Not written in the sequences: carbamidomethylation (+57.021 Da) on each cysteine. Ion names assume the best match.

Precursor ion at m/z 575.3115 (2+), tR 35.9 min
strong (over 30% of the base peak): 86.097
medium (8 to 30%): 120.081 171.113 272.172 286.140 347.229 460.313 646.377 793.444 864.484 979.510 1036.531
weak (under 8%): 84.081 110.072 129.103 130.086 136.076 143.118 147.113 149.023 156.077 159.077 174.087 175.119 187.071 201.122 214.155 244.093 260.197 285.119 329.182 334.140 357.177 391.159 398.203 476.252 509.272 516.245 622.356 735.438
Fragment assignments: imm K-NH3 = 84.081, imm L/I = 86.097, imm F = 120.081, y1-H2O = 129.103, y1-NH3 = 130.086, a2 = 143.118, y1 = 147.113, internal DA-CO = 159.077, b2 = 171.113, internal DA = 187.071, internal LS = 201.122, internal GDA = 244.093, y2 = 260.197, b3 = 286.140, a4 = 329.182, internal DAF = 334.140, y3 = 347.229, b4 = 357.177, internal GDAF = 391.159, y4 = 460.313, y6 = 646.377, y7 = 793.444, y8 = 864.484, y9 = 979.510, y10 = 1036.531
Plausible peptides:
1) LGDAFADLSLK (prob. 99%)
Mods: none
Formula: C52H84N12O17
Matched intensity: 85%
Bonds covered: 9 of 10
Protein match: Arfaptin-1 (ARFIP1, P53367)
Location: 196-206
Species: Homo sapiens
Stretches of unproven order: A6-D7

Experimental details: Derived from Homo sapiens. Recorded for this sample: run type: fraction series; strain: MHCC97H; material: cells; health: hepatocellular carcinoma; method: Q Exactive, data-dependent LC-MS/MS; fraction: fraction 8. The spectra were recorded with HCD fragmentation.